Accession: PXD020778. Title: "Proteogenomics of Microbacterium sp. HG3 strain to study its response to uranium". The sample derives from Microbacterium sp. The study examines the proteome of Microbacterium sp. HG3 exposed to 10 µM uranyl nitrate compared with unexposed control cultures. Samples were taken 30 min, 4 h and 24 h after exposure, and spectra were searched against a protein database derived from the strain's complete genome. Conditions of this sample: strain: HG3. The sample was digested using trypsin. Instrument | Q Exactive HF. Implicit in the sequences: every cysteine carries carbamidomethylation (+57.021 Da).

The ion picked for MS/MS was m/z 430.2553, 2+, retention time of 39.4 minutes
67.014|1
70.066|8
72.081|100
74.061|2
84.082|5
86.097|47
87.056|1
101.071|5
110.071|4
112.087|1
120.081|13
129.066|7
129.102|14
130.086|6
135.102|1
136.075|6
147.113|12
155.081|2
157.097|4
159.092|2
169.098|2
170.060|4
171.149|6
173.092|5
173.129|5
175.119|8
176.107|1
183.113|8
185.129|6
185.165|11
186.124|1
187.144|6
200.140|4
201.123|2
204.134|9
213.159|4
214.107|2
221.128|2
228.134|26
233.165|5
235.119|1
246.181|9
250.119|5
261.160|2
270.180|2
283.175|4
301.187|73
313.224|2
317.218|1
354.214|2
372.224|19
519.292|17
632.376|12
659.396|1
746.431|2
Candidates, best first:
  AGVLFAPGK: 0.99
Mods: none
Chemical formula: C41H66N10O10
Backbone bonds with an ion: 7 of 8
Peak labels: imm. P 70.066; imm. V 72.081; imm. K-NH3 84.082; imm. L/I 86.097; a_2 101.071; imm. F 120.081; b_2 129.066; y_1-H2O 129.102; y_1-NH3 130.086; y_1 147.113; int PG 155.081; int GV 157.097; int AP 169.098; int VL-CO 185.165; y_2-H2O 186.124; a_3 200.140; y_2 204.134; int VL 213.159; b_3 228.134; int LF-CO 233.165; int LF 261.160; int GVL 270.180; y_3-H2O 283.175; y_3 301.187; y_4-H2O 354.214; y_4 372.224; y_5 519.292; y_6 632.376